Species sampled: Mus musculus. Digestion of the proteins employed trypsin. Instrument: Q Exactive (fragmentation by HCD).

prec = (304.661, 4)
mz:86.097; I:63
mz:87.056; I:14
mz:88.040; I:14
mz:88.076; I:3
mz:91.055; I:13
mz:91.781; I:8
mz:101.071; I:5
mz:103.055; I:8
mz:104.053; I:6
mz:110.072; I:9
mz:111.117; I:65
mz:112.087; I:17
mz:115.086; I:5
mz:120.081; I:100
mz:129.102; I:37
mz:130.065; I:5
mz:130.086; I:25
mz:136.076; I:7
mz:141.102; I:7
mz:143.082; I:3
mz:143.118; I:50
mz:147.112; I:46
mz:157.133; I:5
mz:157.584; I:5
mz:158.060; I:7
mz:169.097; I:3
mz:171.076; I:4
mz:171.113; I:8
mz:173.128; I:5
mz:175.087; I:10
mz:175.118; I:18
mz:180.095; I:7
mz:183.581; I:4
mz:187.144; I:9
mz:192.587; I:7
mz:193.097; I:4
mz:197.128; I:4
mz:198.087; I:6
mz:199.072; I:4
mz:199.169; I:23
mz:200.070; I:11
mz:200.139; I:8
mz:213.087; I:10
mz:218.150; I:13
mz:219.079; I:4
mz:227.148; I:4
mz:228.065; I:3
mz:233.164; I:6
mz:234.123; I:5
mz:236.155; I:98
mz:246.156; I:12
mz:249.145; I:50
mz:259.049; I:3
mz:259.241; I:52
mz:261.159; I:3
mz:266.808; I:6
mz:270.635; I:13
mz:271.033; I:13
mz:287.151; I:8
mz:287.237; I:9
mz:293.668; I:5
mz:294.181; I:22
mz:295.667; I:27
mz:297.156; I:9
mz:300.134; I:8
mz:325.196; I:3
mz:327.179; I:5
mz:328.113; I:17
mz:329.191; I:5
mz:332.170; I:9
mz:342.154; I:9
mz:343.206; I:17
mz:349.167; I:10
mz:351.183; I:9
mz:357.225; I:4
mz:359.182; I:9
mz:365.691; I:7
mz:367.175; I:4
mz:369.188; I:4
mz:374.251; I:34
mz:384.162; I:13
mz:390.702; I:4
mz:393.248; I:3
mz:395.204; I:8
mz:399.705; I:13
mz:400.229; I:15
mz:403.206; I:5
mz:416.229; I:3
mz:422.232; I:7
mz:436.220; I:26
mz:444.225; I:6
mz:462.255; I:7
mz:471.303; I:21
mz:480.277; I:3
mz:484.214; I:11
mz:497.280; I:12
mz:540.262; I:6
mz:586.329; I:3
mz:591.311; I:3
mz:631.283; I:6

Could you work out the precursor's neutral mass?
It comes to 1214.615 Da, via (m/z − 1.00728) × 4.

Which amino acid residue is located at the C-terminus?
Lysine [K].

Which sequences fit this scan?
NFRPDDPARK
Reliability: firm

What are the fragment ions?
87.056: a1+ | 88.040: Imm-D | 112.087: Imm-R-NH3 | 120.081: Imm-F | 129.102: y1-H2O+ | 130.086: y1-NH3+ | 147.112: y1+ | 234.123: a2+ | 236.155: y4++ | 266.808: y7+++ | 293.668: y5++ | 325.196: internal PAR | 328.113: internal PDD | 351.183: y6++ | 357.225: y3-NH3+ | 369.188: internal RPD | 374.251: y3+ | 390.702: y7-H2O++ | 399.705: y7++ | 471.303: y4+ | 484.214: internal RPDD | 586.329: y5+

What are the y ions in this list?
y1, y3, y4, y5, y6 and y7.